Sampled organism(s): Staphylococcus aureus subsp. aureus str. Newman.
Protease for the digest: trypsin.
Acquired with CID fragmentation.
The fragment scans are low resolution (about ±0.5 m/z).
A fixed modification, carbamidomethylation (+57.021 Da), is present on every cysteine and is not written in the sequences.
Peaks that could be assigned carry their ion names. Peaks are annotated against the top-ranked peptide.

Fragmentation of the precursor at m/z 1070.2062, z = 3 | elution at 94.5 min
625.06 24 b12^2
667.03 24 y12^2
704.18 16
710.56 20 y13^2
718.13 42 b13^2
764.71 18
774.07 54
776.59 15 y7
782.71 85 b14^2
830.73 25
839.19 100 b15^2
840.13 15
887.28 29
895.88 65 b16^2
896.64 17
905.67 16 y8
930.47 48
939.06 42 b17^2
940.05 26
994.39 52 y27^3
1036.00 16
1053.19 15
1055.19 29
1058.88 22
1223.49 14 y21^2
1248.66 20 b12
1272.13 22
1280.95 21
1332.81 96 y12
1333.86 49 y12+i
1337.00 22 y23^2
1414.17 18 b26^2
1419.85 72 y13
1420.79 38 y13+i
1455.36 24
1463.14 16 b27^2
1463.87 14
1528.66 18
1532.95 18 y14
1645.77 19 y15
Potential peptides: {"NNGGGHLNHSLFWELLSPNSEEK[Label:13C(6)15N(2)]GTVVEK[Label:13C(6)15N(2)]": 0.90}
Chemical formula: C128[13C]12H214N36[15N]4O46
Intensity explained: 67%
Bonds covered: 13 of 28
Protein match: Superoxide dismutase [Mn/Fe] 1 (sodA, P0A0J1)
Residues: 73-101
Measured neutral mass: 3207.597 Da
Stretches of unproven order: G3-H6, L7-N8, H9-F12, P18-E21, K23-V26, E28-K29